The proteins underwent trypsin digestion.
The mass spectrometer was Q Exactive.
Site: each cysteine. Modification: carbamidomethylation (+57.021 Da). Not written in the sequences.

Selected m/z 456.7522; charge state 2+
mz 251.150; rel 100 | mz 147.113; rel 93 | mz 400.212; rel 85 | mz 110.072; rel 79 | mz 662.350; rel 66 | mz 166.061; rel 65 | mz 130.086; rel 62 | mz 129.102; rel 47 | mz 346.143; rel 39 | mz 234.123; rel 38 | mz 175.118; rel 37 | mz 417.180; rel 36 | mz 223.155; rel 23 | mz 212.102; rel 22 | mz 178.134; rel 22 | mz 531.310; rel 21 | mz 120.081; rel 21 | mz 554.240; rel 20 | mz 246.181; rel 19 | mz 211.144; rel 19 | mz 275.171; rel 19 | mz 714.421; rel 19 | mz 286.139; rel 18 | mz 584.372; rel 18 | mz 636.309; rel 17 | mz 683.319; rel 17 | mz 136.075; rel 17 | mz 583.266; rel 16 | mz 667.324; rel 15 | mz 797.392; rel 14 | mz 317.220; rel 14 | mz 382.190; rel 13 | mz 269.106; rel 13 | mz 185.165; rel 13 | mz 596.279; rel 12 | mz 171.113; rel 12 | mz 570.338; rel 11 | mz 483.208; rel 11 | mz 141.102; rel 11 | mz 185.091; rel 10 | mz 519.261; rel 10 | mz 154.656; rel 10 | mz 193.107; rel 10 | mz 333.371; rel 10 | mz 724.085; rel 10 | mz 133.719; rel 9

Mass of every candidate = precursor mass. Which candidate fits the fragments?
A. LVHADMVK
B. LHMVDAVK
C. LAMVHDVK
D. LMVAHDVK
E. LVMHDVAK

LHMVDAVK (B). Count the b and y ions that match: 4 for A, 10 for B, 4 for C, 4 for D and 4 for E.

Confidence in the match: confident, 99%
Fragment matches: imm(H) at 110.072; y1-H2O at 129.102; y1-NH3 at 130.086; y1 at 147.113; int. AV at 171.113; a2 at 223.155; y2 at 246.181; b2 at 251.150; int. HM at 269.106; int. VDA at 286.139; y3 at 317.220; int. MVD at 346.143; b3 at 382.190; y7++ at 400.212; int. MVDA at 417.180; y5 at 531.310; b5 at 596.279; y6 at 662.350; b6 at 667.324